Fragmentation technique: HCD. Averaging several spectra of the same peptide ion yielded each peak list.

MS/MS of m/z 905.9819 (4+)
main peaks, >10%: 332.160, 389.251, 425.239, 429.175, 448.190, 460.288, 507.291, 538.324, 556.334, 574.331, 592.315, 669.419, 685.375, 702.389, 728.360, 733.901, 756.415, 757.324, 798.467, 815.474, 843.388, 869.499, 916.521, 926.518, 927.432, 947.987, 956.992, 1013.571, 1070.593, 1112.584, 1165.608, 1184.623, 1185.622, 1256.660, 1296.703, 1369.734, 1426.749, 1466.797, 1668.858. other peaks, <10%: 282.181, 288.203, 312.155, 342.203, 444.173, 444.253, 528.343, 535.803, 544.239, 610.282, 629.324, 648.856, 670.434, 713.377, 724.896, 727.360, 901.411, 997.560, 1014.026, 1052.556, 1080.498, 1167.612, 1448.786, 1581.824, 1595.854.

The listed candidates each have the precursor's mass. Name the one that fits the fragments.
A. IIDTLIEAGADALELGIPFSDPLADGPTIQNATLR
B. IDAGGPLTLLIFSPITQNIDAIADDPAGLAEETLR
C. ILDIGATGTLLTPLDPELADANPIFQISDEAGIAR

A

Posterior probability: 99%
What each peak is:
  282.181 PLA internal
  288.203 y2
  332.160 PFS internal
  342.203 b3
  389.251 y3
  425.239 b4-H2O
  460.288 y4
  507.291 y9 2+
  528.343 a5
  535.803 y10 2+
  538.324 b5-H2O
  544.239 PFSDP internal
  556.334 b5
  574.331 y5
  669.419 b6
  670.434 b6 isotope
  685.375 y13 2+
  702.389 y6
  724.896 y14-H2O 2+
  733.901 y14 2+
  798.467 b7
  815.474 y7
  869.499 b8
  916.521 y8
  926.518 b9
  947.987 y18-H2O 2+
  956.992 y18 2+
  997.560 b10
  1013.571 y9
  1070.593 y10
  1112.584 b11
  1165.608 b12-H2O
  1167.612 y11-H2O
  1185.622 y11
  1256.660 y12
  1296.703 b13
  1369.734 y13
  1448.786 y14-H2O
  1466.797 y14
  1581.824 y15
  1595.854 b16
  1668.858 y16